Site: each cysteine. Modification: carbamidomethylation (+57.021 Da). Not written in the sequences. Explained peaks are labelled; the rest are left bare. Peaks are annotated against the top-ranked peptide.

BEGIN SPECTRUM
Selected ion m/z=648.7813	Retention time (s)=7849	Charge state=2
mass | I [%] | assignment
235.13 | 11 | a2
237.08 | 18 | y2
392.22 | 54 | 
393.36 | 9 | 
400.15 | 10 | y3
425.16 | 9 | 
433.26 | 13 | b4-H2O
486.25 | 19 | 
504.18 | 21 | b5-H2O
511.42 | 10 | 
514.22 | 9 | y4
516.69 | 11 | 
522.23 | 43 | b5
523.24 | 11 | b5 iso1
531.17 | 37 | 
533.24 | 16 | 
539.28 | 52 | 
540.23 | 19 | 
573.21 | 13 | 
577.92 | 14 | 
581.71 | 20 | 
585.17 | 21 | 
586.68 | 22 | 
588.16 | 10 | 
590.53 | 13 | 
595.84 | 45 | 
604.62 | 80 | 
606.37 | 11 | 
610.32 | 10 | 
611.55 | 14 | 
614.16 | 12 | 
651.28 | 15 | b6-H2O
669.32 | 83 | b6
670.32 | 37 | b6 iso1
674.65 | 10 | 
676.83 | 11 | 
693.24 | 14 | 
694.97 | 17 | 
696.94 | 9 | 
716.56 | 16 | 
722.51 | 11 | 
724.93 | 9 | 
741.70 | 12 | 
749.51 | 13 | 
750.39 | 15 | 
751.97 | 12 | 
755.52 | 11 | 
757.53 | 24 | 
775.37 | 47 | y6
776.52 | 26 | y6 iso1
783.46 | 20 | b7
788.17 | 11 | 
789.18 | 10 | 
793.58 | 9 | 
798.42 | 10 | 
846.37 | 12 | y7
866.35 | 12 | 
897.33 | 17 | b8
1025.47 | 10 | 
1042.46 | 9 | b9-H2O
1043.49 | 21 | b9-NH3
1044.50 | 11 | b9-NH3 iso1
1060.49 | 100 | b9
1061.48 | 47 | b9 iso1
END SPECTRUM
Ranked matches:
* DFSTAFNNYFA (99%)
Mods: none | Elemental formula: C61H77N13O19 | Calculated monoisotopic mass: 1295.5459 Da | Protein's organism: Schizosaccharomyces pombe | Observed mass: 1295.548 Da | Order not fixed by the main ion series: D1-T4, F10-A11

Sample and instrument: The sample comes from Schizosaccharomyces pombe OY26. Recorded for this sample: strain: oy26; material: whole cell lysate; extract: in-gel digest with AspN. The proteins had been digested by Asp-N. Mass spectrometer LTQ Orbitrap Elite, fragmentation CID. Fragment masses are of low resolution, good to about 0.5 m/z.